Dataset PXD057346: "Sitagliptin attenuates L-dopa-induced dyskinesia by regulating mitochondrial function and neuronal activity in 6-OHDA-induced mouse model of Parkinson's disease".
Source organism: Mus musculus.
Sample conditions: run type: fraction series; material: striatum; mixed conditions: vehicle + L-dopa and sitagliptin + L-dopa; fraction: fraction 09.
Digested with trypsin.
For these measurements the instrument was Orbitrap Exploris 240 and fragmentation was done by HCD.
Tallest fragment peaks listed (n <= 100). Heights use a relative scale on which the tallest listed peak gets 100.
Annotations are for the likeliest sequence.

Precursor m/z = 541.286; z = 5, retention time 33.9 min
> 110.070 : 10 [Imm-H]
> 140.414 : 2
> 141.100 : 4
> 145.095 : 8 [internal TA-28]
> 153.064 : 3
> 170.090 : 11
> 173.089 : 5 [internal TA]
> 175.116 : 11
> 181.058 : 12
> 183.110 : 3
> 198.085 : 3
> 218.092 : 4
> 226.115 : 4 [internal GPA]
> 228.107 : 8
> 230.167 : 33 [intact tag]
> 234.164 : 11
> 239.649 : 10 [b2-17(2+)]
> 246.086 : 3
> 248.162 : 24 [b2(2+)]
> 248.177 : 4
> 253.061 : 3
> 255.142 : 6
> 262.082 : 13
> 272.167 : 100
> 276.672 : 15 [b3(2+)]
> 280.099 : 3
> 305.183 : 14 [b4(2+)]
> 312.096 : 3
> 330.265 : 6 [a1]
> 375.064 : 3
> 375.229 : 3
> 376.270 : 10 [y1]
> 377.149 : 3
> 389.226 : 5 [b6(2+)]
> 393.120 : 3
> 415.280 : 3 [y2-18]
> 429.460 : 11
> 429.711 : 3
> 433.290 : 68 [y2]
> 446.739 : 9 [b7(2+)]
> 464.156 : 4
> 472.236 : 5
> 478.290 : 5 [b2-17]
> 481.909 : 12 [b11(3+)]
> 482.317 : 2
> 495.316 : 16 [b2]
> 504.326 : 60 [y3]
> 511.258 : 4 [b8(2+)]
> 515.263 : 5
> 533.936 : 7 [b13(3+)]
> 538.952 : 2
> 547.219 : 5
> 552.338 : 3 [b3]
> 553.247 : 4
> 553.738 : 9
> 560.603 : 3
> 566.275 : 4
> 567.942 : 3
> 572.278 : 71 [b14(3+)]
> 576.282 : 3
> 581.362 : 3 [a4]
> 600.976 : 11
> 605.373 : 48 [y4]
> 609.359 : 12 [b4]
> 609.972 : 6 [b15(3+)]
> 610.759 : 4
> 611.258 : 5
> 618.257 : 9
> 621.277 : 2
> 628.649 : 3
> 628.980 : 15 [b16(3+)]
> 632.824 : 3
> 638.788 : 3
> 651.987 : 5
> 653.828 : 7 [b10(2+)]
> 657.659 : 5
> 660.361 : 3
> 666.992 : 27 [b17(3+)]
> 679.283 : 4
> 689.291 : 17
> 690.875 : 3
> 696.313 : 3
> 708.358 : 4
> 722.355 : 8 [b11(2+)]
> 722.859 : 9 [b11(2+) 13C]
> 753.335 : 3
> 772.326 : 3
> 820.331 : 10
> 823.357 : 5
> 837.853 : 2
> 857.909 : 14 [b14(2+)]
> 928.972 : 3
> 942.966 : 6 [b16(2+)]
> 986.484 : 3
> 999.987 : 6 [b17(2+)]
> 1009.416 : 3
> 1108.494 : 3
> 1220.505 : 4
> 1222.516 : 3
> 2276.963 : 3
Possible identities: {"K[+229.1629]HGGPADEERHVGDLGNVTAGK[+229.1629]": "moderate, 65%", "[+229.1629]-KHGGPADEERHVGDLGNVTAGK[+229.1629]": "very low, 35%"}
Protein match: Superoxide dismutase [Cu-Zn] (Sod1, P08228)
Protein positions: 71-92
Precursor neutral mass: 2701.394 Da